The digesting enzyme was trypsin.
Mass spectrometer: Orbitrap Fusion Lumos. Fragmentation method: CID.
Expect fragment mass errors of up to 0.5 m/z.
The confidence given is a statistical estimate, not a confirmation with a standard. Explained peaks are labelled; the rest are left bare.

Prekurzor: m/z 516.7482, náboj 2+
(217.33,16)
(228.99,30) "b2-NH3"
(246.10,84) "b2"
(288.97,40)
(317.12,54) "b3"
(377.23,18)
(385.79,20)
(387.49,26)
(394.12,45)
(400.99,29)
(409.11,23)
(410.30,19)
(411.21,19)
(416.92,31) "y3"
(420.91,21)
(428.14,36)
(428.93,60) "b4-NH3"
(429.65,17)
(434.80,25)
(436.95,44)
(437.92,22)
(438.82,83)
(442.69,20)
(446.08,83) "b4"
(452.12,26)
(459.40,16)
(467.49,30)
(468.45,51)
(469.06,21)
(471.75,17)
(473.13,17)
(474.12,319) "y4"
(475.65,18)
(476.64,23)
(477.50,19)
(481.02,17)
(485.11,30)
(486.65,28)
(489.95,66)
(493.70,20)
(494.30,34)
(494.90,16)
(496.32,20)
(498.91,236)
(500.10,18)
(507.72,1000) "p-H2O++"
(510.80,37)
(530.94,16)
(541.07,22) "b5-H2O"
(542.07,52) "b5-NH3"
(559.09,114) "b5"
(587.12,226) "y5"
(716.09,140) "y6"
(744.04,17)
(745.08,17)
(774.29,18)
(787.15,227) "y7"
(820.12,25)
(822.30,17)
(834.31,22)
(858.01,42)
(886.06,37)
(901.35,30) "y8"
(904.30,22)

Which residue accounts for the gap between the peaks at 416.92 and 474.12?
Difference 57.20, in line with glycine (G) (residue mass 57.02).

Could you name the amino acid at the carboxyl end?
Arginine [R].

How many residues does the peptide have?
It has 9 residues.

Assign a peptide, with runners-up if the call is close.
1. MNAELGQNR [99%]

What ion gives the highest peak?
The ion p-H2O++ accounts for m/z 507.72: the whole peptide after loss of water.